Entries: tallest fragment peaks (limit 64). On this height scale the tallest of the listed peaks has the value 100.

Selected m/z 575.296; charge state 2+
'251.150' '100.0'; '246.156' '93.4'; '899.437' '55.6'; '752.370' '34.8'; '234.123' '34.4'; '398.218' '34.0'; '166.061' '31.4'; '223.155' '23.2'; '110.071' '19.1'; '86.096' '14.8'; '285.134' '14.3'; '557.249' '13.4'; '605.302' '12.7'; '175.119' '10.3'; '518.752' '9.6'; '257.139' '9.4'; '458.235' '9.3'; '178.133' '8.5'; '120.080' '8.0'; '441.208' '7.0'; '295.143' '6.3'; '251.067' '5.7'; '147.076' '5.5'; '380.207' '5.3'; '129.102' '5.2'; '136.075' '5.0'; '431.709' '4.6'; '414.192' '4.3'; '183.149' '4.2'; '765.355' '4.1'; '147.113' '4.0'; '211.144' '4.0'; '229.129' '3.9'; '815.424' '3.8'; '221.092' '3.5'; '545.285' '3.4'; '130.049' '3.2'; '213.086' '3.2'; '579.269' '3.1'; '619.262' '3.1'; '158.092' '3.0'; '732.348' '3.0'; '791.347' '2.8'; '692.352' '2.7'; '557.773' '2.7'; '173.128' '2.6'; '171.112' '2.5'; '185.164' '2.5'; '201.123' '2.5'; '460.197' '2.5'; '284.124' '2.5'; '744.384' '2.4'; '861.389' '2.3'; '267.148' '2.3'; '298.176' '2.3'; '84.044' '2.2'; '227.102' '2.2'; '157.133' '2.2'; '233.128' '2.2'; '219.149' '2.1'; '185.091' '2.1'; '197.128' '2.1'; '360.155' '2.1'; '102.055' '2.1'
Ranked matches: {"LHFFFPDAR": "99%"}
Formula: C57H76N14O12
Monoisotopic mass: 1148.5767 Da
Intensity explained: 72%
Measured neutral mass: 1148.577 Da
Residues the ladder does not order: P6-D7
Ion assignments: 86.10: L/I immonium, 110.07: H immonium, 120.08: F immonium, 158.09: y1-NH3+, 175.12: y1+, 185.09: PD-CO internal, 213.09: PD internal, 223.16: a2+, 229.13: y2-NH3+, 246.16: y2+, 251.15: b2+, 257.14: HF-CO internal, 267.15: FF-CO internal, 284.12: PDA internal, 285.13: HF internal, 295.14: FF internal, 360.16: FPD internal, 380.21: b3-H2O+, 398.22: b3+, 441.21: y4-NH3+, 458.24: y4+, 518.75: y8++, 545.29: b4+, 579.27: HFFF internal, 605.30: y5+, 692.35: b5+, 752.37: y6+, 899.44: y7+

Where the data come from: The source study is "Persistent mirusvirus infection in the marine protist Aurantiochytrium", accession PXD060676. Cell pellets lysed in NP-40/deoxycholate buffer, benzonase-treated, SDS/DTT denatured, alkylated, bead-based (SP3-like) cleanup, trypsin/Lys-C digestion, SPE desalting; nanoLC C18 on Orbitrap Fusion Lumos, DDA or DIA with three gas-phase m/z range injections. Sample conditions: organism: Aurantiochytrium limacinum; strain: ATCC MYA-1381. Proteolysis was carried out with trypsin. MS instrument: Orbitrap Fusion Lumos | fragmentation: HCD.